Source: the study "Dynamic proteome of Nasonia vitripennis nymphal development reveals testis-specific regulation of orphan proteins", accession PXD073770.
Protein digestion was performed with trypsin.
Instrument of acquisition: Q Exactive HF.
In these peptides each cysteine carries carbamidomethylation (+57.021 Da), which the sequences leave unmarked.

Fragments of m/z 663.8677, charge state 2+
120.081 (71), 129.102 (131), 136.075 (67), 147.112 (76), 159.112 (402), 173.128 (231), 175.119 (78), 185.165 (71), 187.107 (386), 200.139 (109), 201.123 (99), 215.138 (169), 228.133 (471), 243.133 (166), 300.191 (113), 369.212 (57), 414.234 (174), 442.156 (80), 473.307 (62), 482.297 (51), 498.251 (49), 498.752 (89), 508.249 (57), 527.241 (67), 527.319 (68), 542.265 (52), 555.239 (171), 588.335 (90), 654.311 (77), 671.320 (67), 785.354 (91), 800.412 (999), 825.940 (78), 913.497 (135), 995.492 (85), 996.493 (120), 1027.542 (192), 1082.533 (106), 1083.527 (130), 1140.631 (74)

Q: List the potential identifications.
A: SVLNIPDDNIVK
Match probability: 0.99

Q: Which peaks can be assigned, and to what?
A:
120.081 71 ?
129.102 131 y1-H2O
136.075 67 ?
147.112 76 y1
159.112 402 a2
173.128 231 ?
175.119 78 ?
185.165 71 ?
187.107 386 b2
200.139 109 internal LN-CO
201.123 99 ?
215.138 169 ?
228.133 471 internal LN
243.133 166 ?
300.191 113 b3
369.212 57 ?
414.234 174 b4
442.156 80 internal PDDN
473.307 62 y4
482.297 51 ?
498.251 49 ?
498.752 89 ?
508.249 57 ?
527.241 67 ?
527.319 68 b5
542.265 52 ?
555.239 171 internal PDDNI
588.335 90 y5
654.311 77 internal PDDNIV
671.320 67 ?
785.354 91 ?
800.412 999 y7
825.940 78 ?
913.497 135 y8
995.492 85 ?
996.493 120 ?
1027.542 192 y9
1082.533 106 ?
1083.527 130 ?
1140.631 74 y10

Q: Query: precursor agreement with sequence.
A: Computed m/z 663.8668, giving +1.3 ppm error.